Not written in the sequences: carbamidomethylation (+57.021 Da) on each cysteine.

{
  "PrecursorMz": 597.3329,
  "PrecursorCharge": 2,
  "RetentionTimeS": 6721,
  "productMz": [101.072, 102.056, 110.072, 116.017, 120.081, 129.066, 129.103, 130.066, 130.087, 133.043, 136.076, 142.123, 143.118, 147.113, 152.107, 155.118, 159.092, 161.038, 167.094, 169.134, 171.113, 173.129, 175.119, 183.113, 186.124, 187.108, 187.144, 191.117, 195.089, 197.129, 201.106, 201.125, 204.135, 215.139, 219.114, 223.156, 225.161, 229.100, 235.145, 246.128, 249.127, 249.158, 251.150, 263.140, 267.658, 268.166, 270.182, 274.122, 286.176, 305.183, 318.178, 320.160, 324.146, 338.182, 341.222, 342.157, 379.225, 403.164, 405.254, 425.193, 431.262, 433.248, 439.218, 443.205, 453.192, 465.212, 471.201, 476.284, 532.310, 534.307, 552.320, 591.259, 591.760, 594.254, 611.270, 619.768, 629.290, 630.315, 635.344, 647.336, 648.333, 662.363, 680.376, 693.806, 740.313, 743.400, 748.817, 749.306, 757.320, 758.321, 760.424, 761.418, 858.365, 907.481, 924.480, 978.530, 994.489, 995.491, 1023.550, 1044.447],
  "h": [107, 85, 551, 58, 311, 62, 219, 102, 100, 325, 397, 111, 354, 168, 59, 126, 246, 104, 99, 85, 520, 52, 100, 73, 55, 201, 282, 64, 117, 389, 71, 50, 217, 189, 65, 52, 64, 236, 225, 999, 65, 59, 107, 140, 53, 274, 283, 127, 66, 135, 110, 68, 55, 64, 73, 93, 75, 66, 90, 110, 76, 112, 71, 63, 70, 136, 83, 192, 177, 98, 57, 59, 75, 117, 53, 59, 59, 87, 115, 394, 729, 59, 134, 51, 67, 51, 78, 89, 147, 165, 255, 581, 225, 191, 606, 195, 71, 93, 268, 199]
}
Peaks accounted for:
m/z 175.12: y1
m/z 476.28: y4
m/z 648.33: y6
m/z 761.42: y7
m/z 924.48: y8
m/z 1023.55: y9
m/z 171.11: b2
m/z 270.18: b3
m/z 433.25: b4
m/z 743.40: y7-H2O
m/z 143.12: a2
m/z 405.25: a4
m/z 136.08: imm. Y
Candidate sequences:
1) AVVYLGDITSR | 99%
PTMs: none; Monoisotopic mass: 1192.6452 Da; Precursor mass error: +5.1 ppm; Cleavages seen: 6 of 10; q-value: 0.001; Observed mass: 1192.651 Da

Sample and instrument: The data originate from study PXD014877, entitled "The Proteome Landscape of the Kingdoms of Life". Protein cleavage by trypsin. Which instrument and fragmentation? Q Exactive and HCD.